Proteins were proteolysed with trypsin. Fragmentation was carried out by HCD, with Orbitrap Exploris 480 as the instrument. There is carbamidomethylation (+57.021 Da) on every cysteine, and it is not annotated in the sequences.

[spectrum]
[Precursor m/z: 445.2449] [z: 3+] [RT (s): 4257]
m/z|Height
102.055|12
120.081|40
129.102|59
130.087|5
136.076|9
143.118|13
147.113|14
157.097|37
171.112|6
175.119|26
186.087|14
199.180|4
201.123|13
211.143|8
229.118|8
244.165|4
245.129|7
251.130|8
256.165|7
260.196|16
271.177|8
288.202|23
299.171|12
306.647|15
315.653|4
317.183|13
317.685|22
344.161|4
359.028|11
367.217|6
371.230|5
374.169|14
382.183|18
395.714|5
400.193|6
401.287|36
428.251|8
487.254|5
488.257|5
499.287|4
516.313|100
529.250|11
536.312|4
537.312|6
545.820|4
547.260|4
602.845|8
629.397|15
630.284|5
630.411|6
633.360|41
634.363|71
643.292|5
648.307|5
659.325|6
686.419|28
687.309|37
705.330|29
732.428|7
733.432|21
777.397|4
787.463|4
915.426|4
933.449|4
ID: ENRFTGLDLLR, probability 99%
Modifications: none | Elemental formula: C58H96N18O18 | Explained intensity: 46% | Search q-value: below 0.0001 | Neutral mass: 1332.713 Da | Stretches of unproven order: none
Fragment annotation:
a1 102.055
imm F 120.081
int. GL-CO 143.118
int. GL 171.112
y1 175.119
int. LD-CO 201.123
int. LD 229.118
y2-NH3 271.177
y2 288.202
b5-H2O^2 315.653
b6-H2O^2 344.161
b3-H2O 382.183
b3 400.193
y3 401.287
y4-NH3 499.287
y4 516.313
b4-H2O 529.250
y9-NH3^2 537.312
y9^2 545.820
b4 547.260
y10^2 602.845
y5 629.397
b5 648.307
y6 686.419
b6 705.330
y7 787.463
b8-H2O 915.426
b8 933.449